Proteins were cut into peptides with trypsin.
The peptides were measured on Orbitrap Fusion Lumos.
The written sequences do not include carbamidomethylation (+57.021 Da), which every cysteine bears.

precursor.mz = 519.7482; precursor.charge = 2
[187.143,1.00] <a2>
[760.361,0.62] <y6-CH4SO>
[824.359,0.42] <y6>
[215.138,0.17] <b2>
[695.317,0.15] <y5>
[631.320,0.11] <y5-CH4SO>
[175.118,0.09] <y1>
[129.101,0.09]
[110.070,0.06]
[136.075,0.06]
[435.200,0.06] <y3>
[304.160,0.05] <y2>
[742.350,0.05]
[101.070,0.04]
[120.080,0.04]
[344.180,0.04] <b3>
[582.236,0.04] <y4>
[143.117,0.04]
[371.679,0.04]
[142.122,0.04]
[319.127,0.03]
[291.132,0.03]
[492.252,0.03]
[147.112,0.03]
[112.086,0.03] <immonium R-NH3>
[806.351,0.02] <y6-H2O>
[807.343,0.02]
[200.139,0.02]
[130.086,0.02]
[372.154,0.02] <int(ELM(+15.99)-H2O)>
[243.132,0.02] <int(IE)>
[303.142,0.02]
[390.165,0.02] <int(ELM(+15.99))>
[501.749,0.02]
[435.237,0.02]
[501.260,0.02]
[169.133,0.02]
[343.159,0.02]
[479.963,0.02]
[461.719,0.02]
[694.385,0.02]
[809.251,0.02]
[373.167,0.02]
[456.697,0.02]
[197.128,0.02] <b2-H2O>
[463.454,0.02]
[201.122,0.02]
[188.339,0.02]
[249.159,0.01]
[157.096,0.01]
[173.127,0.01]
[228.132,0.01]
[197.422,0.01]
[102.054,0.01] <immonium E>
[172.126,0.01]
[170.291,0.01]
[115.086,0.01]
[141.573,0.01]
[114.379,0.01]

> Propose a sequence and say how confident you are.
TIELM(+15.99)MER, 0.95

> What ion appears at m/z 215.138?
m/z 215.138 is due to b2, that is, the first 2 residues (TI), charge 1+.